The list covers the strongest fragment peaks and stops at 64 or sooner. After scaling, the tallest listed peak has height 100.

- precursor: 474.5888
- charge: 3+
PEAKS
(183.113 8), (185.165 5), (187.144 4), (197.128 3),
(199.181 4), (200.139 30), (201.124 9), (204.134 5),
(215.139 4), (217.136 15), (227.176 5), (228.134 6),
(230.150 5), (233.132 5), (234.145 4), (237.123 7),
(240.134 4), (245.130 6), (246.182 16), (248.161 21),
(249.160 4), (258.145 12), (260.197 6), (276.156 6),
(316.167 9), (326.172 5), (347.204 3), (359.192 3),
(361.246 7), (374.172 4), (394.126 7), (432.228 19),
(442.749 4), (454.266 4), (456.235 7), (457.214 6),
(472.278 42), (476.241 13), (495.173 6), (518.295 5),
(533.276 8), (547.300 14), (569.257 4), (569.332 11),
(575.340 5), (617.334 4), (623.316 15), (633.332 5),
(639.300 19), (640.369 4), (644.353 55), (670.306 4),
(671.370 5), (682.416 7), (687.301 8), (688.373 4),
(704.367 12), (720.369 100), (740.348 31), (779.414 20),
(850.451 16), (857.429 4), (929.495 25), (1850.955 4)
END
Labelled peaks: y2 at 246.18 | y5 at 639.30 | y6 at 740.35 | b2 at 258.15 | b3 at 359.19 | b4 at 472.28 | b5 at 569.33 | b6 at 682.42 | b2-H2O at 240.13 | b4-H2O at 454.27 | b8-NH3 at 929.50 | a2 at 230.15 | int YDD at 394.13 | int TYDD at 495.17
Interpretation: KETLPLTYDDVK, firm, 99%
Share of listed intensity explained: 27%
Bonds covered: 7 of 11

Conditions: The analysed material came from Saccharomyces cerevisiae. Conditions of this sample: material: affinity pull-down eluate. The peptides result from digestion with trypsin. The peptides were measured on Orbitrap Fusion Lumos. Fragment peaks have been charge-reduced to 1+ wherever their charge could be determined.